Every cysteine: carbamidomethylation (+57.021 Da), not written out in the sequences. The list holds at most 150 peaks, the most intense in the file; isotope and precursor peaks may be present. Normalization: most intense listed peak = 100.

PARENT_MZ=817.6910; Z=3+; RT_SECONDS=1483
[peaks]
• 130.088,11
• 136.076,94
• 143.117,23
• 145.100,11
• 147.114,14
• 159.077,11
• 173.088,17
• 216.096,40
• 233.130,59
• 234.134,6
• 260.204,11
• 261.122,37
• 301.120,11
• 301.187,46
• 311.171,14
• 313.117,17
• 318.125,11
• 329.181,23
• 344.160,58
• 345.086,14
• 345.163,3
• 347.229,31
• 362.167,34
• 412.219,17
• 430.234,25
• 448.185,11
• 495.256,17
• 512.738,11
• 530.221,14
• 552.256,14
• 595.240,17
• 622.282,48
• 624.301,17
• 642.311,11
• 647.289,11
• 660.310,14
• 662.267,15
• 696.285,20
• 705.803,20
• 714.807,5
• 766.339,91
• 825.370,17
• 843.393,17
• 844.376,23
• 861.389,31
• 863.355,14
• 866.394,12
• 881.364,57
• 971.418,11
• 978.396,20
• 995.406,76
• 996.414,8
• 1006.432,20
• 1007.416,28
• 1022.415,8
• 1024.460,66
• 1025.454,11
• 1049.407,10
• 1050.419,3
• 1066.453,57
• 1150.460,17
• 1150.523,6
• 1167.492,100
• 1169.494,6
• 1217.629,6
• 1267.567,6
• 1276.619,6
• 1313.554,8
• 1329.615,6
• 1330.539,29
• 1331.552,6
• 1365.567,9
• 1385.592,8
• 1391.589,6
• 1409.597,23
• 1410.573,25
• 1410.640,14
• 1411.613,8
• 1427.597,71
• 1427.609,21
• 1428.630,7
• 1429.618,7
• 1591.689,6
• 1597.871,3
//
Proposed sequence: TGGITTESNYPYTANDGSCDSLK [99%]
Mods: only the fixed ones
Molecular formula: C101H155N27O42S
Precursor error: -1.3 ppm
Intensity explained: 68%
Backbone bonds with an ion: 16 of 22
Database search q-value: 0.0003
Observed mass: 2450.051 Da
Stretches of unproven order: T1-G2, T6-E7, S8-N9, G17-S18, C19-D20, S21-L22
Fragment ions: 147.11 is y1 | 347.23 is y3 | 622.28 is y5 | 766.34 is y7 | 881.36 is y8 | 995.41 is y9 | 1066.45 is y10 | 1167.49 is y11 | 1330.54 is y12 | 1427.61 is y13 | 159.08 is b2 | 216.10 is b3 | 329.18 is b4 | 430.23 is b5 | 660.31 is b7 | 861.39 is b9 | 1024.46 is b10 | 130.09 is y1-NH3 | 863.36 is y8-H2O | 978.40 is y9-NH3 | 1049.41 is y10-NH3 | 1150.46 is y11-NH3 | 1313.55 is y12-NH3 | 1409.60 is y13-H2O | 1410.57 is y13-NH3 | 705.80 is y13-NH3^2+ | 311.17 is b4-H2O | 412.22 is b5-H2O | 642.31 is b7-H2O | 843.39 is b9-H2O | 844.38 is b9-NH3 | 1006.43 is b10-H2O | 1007.42 is b10-NH3 | 1267.57 is b12-NH3 | 301.19 is a4 | 233.13 is internal YP-CO | 261.12 is internal YP | 136.08 is imm(Y) | 234.13 is internal YP-CO 13C | 996.41 is y9 13C | 1050.42 is y10-NH3 13C | 1331.55 is y12 13C

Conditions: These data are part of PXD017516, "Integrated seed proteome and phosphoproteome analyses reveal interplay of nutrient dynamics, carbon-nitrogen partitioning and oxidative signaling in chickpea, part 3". The sample was prepared from Cicer arietinum. Phosphoproteome study of chickpea seeds across three sequential developmental phases (nutrient synthesis, accumulation and utilization), spanning the photoheterotrophic developing seed to mature and germinating seeds. TiO2-enriched phosphopeptides from each phase were analysed in triplicate. The peptides come from proteins digested with trypsin. What were the spectra measured on? TripleTOF 6600.